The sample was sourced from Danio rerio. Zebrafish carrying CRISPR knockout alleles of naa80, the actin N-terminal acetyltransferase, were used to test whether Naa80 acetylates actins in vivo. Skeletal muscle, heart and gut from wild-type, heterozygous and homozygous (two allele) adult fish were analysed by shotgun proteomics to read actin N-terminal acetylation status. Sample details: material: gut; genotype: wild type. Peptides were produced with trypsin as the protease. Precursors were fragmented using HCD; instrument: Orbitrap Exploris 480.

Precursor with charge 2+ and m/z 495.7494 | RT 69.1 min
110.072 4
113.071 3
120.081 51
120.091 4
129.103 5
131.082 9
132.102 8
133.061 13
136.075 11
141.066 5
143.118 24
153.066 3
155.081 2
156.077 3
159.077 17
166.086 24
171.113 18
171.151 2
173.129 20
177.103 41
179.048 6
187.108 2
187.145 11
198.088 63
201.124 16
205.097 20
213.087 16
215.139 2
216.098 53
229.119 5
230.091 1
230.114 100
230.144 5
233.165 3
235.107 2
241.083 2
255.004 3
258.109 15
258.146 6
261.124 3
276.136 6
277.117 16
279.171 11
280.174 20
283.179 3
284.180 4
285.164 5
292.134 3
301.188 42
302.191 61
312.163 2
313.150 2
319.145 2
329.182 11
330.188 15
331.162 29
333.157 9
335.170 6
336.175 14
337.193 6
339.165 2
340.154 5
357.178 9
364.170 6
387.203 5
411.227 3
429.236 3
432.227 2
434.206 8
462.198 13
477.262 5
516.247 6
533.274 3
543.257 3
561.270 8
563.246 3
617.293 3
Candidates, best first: {"GFQEVVTPN": 0.99}
Precursor mass error: +2.5 ppm; Share of listed intensity explained: 35%; Backbone bonds with an ion: 7 of 8; Observed mass: 989.484 Da; Residues whose order the peaks leave open: G1-F2
Fragment assignments:
immonium F	120.081
y(1)	133.061
a(2)	177.103
b(2)	205.097
y(2)-NH3	213.087
y(2)	230.114
y(3)-H2O	313.150
y(3)	331.162
b(3)	333.157
int QEV-H2O	339.165
int QEV	357.178
int EVVT	429.236
a(4)	434.206
b(4)	462.198
a(5)	533.274
b(5)-H2O	543.257
b(5)	561.270